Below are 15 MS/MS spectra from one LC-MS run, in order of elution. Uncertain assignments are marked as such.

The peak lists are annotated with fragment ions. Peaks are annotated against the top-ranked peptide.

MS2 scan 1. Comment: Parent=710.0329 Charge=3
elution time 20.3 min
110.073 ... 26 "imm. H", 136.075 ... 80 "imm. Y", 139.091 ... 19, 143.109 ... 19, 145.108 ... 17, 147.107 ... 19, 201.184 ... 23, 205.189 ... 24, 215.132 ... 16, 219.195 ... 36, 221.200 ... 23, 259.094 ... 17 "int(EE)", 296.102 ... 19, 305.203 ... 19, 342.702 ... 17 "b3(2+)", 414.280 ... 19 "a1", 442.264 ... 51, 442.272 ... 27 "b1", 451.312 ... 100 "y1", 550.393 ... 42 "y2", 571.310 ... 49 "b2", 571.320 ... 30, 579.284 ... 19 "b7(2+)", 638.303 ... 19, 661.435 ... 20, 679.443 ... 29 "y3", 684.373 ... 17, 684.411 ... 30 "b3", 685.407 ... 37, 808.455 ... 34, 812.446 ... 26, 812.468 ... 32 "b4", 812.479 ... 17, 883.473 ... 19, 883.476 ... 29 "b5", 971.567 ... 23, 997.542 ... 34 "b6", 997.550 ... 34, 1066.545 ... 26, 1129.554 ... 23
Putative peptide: [iTRAQ8plex]-HELQANC[Carbamidomethyl]YEEVK[iTRAQ8plex] - 99%

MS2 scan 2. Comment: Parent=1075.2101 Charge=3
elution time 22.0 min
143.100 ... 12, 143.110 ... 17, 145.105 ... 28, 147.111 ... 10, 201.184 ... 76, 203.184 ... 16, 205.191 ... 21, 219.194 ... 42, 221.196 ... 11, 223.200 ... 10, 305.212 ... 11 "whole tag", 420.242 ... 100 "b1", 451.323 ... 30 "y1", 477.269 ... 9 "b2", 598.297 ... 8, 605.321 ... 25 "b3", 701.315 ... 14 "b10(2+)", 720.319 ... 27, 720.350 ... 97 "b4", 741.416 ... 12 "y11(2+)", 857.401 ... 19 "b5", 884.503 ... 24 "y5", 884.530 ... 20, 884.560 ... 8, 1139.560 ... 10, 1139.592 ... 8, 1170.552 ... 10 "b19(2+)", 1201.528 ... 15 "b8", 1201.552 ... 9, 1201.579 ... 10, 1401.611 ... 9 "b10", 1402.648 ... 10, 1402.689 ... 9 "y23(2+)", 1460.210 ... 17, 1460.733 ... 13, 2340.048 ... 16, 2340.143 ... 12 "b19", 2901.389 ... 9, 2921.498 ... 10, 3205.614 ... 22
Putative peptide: [iTRAQ8plex]-DGQDHTQDAELVETRPAGDGTFQK[iTRAQ8plex] - 90%

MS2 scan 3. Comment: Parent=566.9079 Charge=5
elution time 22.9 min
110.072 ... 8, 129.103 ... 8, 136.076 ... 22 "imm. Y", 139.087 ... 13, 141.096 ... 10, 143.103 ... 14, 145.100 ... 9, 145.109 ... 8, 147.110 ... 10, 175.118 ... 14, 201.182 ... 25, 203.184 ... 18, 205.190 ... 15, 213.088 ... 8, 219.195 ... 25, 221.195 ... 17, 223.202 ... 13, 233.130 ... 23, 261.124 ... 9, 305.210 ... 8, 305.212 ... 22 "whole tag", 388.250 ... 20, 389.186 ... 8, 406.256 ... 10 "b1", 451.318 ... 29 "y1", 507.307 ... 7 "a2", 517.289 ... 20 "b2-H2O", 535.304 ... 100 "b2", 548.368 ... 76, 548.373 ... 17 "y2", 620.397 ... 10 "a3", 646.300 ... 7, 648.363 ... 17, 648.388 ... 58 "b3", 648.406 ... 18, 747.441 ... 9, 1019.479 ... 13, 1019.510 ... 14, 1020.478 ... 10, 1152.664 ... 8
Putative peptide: [iTRAQ8plex]-TEIVPDK[iTRAQ8plex]DGSDPYQEPK[iTRAQ8plex] - 90%

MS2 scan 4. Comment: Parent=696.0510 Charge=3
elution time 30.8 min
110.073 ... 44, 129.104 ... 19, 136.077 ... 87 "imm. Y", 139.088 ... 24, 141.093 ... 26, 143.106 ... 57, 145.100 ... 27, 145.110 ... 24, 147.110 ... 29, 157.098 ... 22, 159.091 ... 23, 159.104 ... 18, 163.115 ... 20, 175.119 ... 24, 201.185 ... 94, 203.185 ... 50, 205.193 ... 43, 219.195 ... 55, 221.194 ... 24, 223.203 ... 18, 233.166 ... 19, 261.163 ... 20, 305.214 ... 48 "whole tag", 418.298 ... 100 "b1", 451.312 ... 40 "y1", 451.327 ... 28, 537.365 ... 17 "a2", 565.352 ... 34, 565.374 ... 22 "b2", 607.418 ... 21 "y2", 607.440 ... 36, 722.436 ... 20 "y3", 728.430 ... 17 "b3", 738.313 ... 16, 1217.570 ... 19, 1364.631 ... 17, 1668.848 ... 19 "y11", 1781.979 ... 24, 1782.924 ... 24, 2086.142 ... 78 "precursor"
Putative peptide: [iTRAQ8plex]-LFYSTFATEDRK[iTRAQ8plex] - 99%

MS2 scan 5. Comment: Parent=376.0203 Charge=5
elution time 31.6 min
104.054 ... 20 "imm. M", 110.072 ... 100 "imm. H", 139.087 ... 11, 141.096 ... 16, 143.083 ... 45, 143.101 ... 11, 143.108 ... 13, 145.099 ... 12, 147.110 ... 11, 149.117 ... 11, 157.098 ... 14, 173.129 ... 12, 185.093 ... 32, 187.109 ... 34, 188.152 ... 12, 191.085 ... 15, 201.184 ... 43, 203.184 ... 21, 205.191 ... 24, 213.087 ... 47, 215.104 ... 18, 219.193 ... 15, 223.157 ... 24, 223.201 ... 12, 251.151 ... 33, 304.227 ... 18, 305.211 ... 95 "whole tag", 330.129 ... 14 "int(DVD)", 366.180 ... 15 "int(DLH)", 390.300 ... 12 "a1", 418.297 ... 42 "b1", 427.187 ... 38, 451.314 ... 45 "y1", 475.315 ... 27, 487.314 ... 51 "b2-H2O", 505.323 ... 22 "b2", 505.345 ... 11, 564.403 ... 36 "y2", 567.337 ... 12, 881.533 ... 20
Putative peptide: [iTRAQ8plex]-ISMPDVDLHLK[iTRAQ8plex] - 45%; or [iTRAQ8plex]-LSMPDVDLHLK[iTRAQ8plex] - 45%

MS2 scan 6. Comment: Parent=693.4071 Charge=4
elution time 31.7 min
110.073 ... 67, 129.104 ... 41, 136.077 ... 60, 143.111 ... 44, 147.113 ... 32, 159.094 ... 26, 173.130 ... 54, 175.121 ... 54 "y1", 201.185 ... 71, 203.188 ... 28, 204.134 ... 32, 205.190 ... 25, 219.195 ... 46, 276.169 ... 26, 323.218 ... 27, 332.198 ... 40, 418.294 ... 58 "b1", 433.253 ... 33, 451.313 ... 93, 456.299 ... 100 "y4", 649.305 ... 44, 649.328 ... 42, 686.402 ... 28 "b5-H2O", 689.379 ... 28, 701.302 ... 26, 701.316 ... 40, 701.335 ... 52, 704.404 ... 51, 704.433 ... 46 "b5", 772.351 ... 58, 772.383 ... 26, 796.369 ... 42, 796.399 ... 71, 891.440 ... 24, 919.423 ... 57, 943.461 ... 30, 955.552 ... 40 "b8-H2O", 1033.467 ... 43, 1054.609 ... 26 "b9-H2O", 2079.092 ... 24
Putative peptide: [iTRAQ8plex]-LAGASPATVAAAAAVSGPK[iTRAQ8plex]DPLAR - 60%; or something else - 40%

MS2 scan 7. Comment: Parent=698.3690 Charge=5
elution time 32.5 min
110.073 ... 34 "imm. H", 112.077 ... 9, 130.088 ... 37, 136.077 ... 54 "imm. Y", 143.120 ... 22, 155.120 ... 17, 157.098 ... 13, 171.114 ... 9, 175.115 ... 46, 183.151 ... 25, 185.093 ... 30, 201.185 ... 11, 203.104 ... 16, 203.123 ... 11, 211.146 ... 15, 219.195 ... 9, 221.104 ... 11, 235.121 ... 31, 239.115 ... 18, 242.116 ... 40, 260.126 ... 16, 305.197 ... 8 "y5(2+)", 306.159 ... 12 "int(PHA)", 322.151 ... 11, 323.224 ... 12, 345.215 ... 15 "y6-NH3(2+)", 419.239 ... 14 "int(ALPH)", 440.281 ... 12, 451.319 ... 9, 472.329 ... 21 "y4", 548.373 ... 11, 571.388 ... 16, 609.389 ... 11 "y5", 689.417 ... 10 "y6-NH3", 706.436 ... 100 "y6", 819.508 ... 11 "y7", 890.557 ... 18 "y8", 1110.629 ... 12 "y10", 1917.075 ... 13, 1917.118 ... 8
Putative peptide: [iTRAQ8plex]-TTGIVMDSGDGVTHTVPIYEGYALPHAILR - 60%; or something else - 40%

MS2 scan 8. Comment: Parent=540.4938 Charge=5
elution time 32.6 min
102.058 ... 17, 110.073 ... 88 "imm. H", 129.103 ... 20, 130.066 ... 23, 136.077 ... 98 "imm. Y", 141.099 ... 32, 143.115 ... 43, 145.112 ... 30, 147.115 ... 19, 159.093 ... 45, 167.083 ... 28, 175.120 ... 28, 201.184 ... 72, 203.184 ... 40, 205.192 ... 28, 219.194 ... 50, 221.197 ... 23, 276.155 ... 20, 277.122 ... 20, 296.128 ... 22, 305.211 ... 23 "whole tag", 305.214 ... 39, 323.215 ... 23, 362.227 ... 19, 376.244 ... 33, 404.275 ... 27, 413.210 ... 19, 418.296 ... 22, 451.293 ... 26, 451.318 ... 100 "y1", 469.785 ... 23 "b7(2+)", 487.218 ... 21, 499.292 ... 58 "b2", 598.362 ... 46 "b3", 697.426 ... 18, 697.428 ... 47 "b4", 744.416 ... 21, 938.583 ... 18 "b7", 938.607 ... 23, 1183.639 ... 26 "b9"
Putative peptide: [iTRAQ8plex]-GHVVLAGMNVYPSEFENVK[iTRAQ8plex] - 90%

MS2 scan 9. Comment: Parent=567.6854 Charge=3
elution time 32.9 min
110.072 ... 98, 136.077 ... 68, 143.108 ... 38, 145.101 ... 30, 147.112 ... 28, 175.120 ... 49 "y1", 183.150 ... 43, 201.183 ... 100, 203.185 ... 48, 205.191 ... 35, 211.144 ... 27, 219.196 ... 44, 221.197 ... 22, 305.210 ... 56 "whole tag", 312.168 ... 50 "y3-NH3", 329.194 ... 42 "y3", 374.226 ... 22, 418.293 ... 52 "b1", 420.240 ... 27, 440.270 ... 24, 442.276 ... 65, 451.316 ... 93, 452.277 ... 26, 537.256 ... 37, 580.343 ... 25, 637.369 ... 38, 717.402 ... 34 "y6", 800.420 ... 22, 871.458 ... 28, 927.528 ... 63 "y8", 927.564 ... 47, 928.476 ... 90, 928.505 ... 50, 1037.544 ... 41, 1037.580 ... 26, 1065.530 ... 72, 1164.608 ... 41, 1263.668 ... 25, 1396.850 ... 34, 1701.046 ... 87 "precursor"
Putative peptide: [iTRAQ8plex]-LSLRPIFLQPGR - 90%

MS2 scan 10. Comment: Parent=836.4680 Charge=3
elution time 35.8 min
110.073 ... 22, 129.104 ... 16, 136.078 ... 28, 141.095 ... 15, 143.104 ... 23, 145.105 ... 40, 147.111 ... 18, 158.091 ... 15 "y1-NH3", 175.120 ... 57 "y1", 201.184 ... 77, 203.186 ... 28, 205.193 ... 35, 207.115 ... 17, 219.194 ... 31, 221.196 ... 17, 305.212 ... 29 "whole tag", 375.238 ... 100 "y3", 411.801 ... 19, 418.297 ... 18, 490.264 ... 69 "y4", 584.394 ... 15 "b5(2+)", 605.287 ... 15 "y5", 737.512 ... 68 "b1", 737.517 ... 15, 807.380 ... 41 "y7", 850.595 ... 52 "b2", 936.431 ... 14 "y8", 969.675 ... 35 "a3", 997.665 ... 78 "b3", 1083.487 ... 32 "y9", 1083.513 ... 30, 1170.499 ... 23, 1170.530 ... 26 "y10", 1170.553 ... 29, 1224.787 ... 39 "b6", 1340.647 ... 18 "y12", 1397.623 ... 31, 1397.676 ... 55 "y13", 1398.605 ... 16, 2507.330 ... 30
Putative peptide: [iTRAQ8plex]-K[iTRAQ8plex]LFIGGLSFETTDDSLR - 99%

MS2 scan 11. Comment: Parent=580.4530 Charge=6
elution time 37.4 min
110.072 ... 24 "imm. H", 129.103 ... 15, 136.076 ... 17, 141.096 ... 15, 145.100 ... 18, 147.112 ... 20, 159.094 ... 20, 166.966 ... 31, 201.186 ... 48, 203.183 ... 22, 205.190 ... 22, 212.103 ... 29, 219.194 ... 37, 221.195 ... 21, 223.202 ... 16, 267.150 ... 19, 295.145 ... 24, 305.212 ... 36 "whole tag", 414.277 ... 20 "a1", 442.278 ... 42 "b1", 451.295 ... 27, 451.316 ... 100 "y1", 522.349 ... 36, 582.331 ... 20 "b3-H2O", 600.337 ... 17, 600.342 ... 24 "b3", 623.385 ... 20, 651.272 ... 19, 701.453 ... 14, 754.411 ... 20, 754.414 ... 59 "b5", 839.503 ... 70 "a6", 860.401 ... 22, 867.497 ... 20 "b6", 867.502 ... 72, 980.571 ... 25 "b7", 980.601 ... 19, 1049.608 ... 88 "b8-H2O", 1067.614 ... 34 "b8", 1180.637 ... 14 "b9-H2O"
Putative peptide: [iTRAQ8plex]-HSAPGLLSMANSGPSTNGC[Carbamidomethyl]QFFITC[Carbamidomethyl]SK[iTRAQ8plex] - 90%

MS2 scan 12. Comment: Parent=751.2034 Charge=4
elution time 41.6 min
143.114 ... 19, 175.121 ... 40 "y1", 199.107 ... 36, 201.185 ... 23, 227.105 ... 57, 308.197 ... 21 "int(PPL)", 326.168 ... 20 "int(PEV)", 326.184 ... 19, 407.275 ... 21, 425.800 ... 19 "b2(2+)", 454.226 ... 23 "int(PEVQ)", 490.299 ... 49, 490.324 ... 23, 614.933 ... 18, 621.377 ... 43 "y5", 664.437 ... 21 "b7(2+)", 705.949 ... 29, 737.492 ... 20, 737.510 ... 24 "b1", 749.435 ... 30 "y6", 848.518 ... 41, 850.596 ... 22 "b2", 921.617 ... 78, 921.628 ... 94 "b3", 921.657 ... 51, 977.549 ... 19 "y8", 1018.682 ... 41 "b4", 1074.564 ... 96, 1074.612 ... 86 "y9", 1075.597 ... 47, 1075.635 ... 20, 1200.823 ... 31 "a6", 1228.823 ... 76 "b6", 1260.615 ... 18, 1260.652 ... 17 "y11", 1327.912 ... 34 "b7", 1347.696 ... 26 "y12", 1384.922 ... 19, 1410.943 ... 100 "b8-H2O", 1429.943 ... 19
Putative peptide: [iTRAQ8plex]-K[iTRAQ8plex]LAPPLVTLLSGEPEVQYVALR - 99%

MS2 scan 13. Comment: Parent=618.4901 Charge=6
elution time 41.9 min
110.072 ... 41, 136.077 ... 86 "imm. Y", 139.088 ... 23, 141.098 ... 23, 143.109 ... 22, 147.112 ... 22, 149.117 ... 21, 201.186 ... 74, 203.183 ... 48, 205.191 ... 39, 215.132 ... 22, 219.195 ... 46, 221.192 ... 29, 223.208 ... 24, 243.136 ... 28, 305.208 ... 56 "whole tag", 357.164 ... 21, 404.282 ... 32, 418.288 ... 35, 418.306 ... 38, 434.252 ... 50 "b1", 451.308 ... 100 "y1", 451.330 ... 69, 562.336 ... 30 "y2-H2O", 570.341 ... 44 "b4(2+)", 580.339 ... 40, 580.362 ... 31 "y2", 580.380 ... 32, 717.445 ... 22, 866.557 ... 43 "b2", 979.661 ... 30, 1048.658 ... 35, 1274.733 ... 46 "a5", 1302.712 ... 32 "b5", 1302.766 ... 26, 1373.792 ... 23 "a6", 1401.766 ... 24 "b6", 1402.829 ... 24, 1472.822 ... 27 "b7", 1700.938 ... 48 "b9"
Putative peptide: [iTRAQ8plex]-EK[iTRAQ8plex]LC[Carbamidomethyl]YVALDFENEMATAASSSSLEK[iTRAQ8plex] - 90%

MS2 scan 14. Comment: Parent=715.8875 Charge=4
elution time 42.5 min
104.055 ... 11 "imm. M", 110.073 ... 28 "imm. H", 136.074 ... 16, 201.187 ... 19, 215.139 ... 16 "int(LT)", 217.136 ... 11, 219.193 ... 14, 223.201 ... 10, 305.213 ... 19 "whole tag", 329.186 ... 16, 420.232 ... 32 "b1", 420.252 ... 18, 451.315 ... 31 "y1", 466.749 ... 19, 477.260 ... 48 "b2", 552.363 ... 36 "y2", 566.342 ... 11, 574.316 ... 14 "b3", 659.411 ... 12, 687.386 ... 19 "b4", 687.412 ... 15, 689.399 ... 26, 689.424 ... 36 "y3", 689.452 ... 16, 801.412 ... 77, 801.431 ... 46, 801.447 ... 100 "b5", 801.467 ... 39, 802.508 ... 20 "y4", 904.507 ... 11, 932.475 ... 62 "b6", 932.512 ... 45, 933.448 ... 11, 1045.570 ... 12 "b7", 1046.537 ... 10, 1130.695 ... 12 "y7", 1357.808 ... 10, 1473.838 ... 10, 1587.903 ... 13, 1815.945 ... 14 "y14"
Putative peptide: [iTRAQ8plex]-DGPLNMILDDGGDLTNLIHTK[iTRAQ8plex] - 99%

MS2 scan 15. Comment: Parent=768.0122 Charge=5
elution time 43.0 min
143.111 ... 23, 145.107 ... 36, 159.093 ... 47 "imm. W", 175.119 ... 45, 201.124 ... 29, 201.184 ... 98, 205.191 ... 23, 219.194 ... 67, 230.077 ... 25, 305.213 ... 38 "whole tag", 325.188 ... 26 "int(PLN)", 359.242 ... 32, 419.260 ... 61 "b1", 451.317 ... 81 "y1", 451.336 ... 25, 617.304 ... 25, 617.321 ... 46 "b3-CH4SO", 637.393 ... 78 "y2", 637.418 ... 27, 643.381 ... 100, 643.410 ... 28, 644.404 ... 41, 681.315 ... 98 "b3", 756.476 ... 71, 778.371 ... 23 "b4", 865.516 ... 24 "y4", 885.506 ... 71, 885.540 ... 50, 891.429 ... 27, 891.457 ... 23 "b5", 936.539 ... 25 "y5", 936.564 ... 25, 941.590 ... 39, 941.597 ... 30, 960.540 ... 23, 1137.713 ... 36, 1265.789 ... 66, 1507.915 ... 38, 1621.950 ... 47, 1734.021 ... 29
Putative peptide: [iTRAQ8plex]-NM[Oxidation]DPLNDNVTSLLNASSDK[iTRAQ8plex]FVADLWK[iTRAQ8plex] - 90%

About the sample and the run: Taxonomy: Felis catus. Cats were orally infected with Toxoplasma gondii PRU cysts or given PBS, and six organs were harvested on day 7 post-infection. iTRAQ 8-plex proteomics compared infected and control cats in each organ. Sample details: time: 7 days post-infection. Digestion enzyme: trypsin. Spectra were acquired on TripleTOF 5600.